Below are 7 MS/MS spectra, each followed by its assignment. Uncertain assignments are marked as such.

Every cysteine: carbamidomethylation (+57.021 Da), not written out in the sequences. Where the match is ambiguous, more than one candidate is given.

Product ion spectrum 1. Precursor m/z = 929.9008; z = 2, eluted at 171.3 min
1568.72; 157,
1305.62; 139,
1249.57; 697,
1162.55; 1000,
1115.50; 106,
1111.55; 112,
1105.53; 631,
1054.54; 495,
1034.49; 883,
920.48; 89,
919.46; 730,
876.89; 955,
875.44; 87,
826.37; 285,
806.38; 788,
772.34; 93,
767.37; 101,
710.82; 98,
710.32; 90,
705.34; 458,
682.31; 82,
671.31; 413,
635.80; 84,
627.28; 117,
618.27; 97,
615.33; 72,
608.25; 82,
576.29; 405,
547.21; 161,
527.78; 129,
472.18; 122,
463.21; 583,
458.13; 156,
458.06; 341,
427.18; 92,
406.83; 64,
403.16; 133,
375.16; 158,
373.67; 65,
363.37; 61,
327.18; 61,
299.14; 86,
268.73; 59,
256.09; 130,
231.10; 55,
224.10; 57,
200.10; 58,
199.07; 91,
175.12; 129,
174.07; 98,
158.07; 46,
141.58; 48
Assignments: y1 +R = 175.12, y3 +CQ = 463.21, y4 +I = 576.29, y5 +E = 705.34, y6 +T = 806.38, y7 +L = 919.46, y8 +D = 1034.49, y9 +A = 1105.53, y10 +G = 1162.55, y11 +S = 1249.57, y15-NH3²⁺ = 826.37, internal-TE = 231.10
Candidate: [Carbamyl]-M[Oxidation]TNGFSGADLTEICQR (90%)

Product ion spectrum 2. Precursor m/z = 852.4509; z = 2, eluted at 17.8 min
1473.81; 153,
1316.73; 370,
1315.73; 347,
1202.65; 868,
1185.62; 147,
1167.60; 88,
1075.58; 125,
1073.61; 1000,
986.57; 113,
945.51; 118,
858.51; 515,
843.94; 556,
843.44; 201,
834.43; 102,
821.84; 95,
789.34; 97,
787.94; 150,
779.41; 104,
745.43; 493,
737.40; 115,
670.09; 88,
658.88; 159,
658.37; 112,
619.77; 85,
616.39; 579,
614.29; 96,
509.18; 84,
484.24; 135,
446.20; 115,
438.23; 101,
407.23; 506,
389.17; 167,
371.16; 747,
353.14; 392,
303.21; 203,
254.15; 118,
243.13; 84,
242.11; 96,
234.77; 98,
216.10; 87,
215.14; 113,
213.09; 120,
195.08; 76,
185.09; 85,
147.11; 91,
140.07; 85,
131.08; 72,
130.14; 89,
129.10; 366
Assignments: y1 +K = 147.11, y2 +R = 303.21, y5 +ANK = 616.39, y6 +E = 745.43, y7 +L = 858.51, y8 +Q = 986.57, y9 +S = 1073.61, y10 +E = 1202.65, y11 +L = 1315.73, y11²⁺ = 658.37, y13 +GT = 1473.81, y13²⁺ = 737.40, y14²⁺ +T = 787.94, b4 = 389.17, b14²⁺ = 779.41, y1-H2O = 129.10, y10-NH3 = 1185.62, b2-H2O = 213.09, b4-H2O = 371.16, b5-H2O = 484.24, prec-H2O²⁺ = 843.44, prec-NH3²⁺ = 843.94, internal-TL = 215.14, internal-SQ = 216.10, internal-LE = 243.13, y11²⁺ 13C = 658.88, y11 13C = 1316.73
Candidate: ETGTLESQLEANKRK (99%)

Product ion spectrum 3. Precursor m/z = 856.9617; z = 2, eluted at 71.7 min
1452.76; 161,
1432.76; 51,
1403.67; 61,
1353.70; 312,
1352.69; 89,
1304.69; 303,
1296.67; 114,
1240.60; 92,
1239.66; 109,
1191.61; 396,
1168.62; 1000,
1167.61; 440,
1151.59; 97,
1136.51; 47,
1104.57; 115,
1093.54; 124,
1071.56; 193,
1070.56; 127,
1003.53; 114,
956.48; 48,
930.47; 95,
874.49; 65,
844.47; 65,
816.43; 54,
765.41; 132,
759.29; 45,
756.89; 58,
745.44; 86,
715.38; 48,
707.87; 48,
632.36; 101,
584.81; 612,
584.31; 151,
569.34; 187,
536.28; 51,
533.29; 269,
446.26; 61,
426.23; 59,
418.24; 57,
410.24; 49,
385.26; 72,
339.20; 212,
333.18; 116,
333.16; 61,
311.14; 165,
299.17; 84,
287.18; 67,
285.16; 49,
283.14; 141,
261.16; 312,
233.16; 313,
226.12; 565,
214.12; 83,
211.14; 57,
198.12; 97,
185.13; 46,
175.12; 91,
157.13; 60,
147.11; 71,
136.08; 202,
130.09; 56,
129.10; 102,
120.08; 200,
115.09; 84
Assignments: y1 +R = 175.12, y3 +PL = 385.26, y5 +PS = 569.34, y9 = 1071.56, y9²⁺ = 536.28, y10 +P = 1168.62, y10²⁺ = 584.81, y11 +A = 1239.66, y12 +G = 1296.67, y13 +G = 1353.70, y14 +V = 1452.76, b2 +LF = 261.16, y8-H2O = 956.48, y10-NH3 = 1151.59, a2 = 233.16, internal-GGAP = 283.14, imm F = 120.08
Candidate: LFVGGAPPEFQ[Deamidated]PSPLR (90%)

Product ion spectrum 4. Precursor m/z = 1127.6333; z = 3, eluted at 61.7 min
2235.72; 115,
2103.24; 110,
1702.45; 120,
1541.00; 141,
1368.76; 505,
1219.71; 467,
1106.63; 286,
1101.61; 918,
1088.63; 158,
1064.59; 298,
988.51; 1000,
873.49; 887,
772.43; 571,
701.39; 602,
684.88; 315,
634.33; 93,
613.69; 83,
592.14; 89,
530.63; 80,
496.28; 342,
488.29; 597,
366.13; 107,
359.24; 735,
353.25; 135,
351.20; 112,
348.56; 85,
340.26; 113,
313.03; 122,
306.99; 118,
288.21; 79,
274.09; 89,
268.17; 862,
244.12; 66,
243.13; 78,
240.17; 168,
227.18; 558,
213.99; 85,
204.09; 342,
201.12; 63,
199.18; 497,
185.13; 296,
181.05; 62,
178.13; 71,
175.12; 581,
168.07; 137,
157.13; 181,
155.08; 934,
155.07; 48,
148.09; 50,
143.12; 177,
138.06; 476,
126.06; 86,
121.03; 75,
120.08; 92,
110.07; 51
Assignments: y1 +R = 175.12, y2 +L = 288.21, y3 +A = 359.24, y4 +E = 488.29, y6 +NV = 701.39, y6²⁺ = 351.20, y7 +A = 772.43, y8 +T = 873.49, y9 +D = 988.51, y10 +L = 1101.61, y13 +PGI = 1368.76, y13²⁺ = 684.88, internal-PG = 155.08, internal-LA-CO = 157.13, internal-LA = 185.13, internal-LL-CO = 199.18, internal-LS = 201.12, internal-LL = 227.18, internal-LE = 243.13, internal-PGI = 268.17, internal-LLL = 340.26, internal-PGILD = 496.28, imm H = 110.07
Candidate: LPRLLLLDLSHN[Deamidated]SLLALEPGILDTANVEALR (60%) / LPRLLLLDLSHNSLLALEPGILDTANVEALR via the M+1 peak (25%)

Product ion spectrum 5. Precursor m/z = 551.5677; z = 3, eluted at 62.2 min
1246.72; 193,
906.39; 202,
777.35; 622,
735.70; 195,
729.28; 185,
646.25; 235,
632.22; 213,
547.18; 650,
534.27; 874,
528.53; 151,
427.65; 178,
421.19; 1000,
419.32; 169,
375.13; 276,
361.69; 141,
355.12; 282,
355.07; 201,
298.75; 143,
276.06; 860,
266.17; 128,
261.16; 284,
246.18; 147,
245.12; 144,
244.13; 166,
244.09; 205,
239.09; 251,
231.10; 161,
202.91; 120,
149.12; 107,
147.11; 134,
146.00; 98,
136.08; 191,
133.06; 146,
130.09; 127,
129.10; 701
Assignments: y1 +K = 147.11, y2 +N = 261.16, y3 +C = 421.19, y4 +I = 534.27, y6 +N[Deamidated]Q = 777.35, y7 +E = 906.39, b2 +DC = 276.06, b3 +V = 375.13, b5 +GD = 547.18, b6 +V = 646.25, y1-H2O = 129.10, y1-NH3 = 130.09, y2-NH3 = 244.13, b7-H2O = 729.28, internal-TE = 231.10, internal-N[Deamidated]Q = 244.09
Candidate: DCVGDVTEN[Deamidated]QICNK (65%) / DCVGDVTENQ[Deamidated]ICNK (30%)

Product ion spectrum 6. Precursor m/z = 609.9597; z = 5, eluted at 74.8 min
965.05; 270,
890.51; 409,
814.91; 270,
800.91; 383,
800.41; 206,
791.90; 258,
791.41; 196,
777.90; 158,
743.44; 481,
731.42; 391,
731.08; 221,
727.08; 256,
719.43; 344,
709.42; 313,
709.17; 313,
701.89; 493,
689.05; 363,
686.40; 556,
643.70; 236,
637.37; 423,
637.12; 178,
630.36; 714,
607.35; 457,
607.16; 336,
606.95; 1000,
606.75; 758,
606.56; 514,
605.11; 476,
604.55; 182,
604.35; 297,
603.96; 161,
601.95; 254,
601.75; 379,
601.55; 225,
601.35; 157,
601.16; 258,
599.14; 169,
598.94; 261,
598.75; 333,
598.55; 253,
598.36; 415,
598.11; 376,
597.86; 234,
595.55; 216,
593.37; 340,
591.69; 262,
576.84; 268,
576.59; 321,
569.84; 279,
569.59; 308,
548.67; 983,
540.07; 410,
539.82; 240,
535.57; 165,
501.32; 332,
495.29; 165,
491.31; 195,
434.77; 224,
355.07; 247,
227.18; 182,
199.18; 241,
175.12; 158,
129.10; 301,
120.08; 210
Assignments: y1 +R = 175.12, y4 +NVI = 501.32, y5 +E = 630.36, y6 +L = 743.44, y7 +F = 890.51, y8²⁺ +V = 495.29, y14³⁺ = 548.67, y15³⁺ +E = 591.69, y17³⁺ +YE = 689.05, b9²⁺ = 434.77, b10²⁺ +I = 491.31, b12²⁺ +YE = 637.37, b13²⁺ +E = 701.89, b18²⁺ = 965.05, b18³⁺ = 643.70, b19³⁺ +K = 686.40, b20³⁺ +V = 719.43, prec-NH3⁵⁺ = 606.56, imm F = 120.08, prec-NH3⁵⁺ 13C = 606.75, prec-NH3⁵⁺ 13C2 = 606.95, prec-NH3⁵⁺ 13C3 = 607.16
Candidate: GGVKRISGLIYEETRGVLKVFLENVIR (90%)

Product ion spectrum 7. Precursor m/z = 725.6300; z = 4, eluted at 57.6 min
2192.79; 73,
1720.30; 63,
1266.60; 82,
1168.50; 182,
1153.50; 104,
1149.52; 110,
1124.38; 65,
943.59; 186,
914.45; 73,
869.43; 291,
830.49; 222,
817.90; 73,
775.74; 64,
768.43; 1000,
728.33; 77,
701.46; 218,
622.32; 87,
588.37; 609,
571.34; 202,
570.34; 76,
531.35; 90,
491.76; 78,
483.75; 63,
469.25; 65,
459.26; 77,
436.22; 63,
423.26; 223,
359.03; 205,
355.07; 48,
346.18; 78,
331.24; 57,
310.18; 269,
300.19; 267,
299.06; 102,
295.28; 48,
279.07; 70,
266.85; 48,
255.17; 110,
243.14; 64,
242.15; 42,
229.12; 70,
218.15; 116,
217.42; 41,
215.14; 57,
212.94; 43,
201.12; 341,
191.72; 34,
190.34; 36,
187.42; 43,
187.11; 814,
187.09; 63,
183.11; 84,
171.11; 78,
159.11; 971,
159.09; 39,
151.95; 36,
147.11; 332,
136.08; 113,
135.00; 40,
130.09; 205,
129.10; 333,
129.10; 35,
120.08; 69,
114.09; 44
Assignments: y1 +K = 147.11, y2 +A = 218.15, y3 +L = 331.24, y5 +SL = 531.35, y6 +G = 588.37, y7 +L = 701.46, y8 +E = 830.49, y9 +L = 943.59, b2 +DI = 229.12, y1-H2O = 129.10, y1-NH3 = 130.09, a2 = 201.12
Candidate: DIQEN[Deamidated]DEEAVQVKEQSILELGSLLAK (35%) / DIQENDEEAVQVKEQ[Deamidated]SILELGSLLAK (20%) / DIQENDEEAVQ[Deamidated]VKEQSILELGSLLAK (20%) / DIQ[Deamidated]ENDEEAVQVKEQSILELGSLLAK (15%)

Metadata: Sample species: Homo sapiens. Digestion: trypsin. Precursors were fragmented using HCD.